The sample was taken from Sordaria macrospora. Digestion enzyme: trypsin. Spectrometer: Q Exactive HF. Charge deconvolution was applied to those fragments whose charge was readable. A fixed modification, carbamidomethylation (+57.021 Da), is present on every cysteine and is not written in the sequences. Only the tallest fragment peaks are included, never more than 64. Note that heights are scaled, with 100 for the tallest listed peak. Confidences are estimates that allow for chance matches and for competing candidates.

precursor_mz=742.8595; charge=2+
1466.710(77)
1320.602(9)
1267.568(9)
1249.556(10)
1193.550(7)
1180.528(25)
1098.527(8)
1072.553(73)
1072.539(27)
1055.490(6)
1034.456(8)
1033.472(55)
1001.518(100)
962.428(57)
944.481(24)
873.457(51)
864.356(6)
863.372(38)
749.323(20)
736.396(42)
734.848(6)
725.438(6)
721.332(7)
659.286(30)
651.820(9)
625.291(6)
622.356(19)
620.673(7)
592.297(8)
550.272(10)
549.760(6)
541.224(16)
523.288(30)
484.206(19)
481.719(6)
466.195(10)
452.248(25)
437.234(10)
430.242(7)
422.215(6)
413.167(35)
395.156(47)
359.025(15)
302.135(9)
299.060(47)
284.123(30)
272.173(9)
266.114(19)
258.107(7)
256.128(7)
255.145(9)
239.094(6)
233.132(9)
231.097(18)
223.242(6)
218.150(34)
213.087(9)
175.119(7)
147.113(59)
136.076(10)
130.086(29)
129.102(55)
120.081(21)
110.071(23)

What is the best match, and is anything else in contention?
(-17.03)-QATEAGAHNVAFSAK
Confidence: very high, 99%
Other candidates: -

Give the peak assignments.
mz,ion
1001.52,y10+
1072.55,y11+
147.11,y1+
962.43,b10+
1033.47,b11+
129.10,y1-H2O+
873.46,y8+
395.16,b4-H2O+
736.40,y7+
863.37,b9+
413.17,b4+
218.15,y2+
284.12,b3+
523.29,y5+
130.09,y1-NH3+
1180.53,b12+
452.25,y4+
944.48,y9+
110.07,immonium H
120.08,immonium F
749.32,b8+
484.21,b5+
622.36,y6+
266.11,b3-H2O+
231.10,internal TE
541.22,b6+
437.23,y8++
1249.56,b13-H2O+
466.20,b5-H2O+
1320.60,b14-H2O+
1267.57,b13+
651.82,y13++
302.14,internal ATE
213.09,internal TE-H2O
592.30,y12-H2O++
256.13,a3+
258.11,internal EAG
481.72,b10++
625.29,b13-H2O++
422.22,internal AHNV